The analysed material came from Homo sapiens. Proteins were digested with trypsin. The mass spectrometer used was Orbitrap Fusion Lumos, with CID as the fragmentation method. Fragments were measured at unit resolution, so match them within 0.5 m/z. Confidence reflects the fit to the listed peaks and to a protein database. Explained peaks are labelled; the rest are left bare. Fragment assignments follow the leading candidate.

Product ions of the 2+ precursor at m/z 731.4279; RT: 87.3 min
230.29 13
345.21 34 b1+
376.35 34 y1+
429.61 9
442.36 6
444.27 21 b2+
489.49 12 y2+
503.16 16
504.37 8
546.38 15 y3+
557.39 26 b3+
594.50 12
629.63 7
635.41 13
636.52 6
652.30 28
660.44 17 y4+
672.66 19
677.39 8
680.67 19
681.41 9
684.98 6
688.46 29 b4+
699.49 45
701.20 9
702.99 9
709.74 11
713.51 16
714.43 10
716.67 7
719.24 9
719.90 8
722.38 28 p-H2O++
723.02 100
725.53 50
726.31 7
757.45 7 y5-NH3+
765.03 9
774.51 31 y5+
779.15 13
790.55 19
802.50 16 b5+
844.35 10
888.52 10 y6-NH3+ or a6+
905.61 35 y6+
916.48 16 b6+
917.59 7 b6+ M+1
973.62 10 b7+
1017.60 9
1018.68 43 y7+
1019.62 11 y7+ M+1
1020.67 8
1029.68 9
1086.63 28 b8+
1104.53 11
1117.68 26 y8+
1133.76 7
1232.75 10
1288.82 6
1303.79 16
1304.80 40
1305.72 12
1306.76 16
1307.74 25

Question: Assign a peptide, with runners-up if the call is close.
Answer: (+229.16)-DVLMNNGLK(+229.16)
Confidence: 99%

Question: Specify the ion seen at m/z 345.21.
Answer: The signal at m/z 345.21 corresponds to b1+, namely the first residue (D), charge 1+.

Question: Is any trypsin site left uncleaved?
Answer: None.

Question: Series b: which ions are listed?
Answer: b1, b2, b3, b4, b5, b6, b7 and b8.

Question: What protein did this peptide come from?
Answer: Ras-related protein Rab-38 (RAB38, P57729), residues 134 to 142.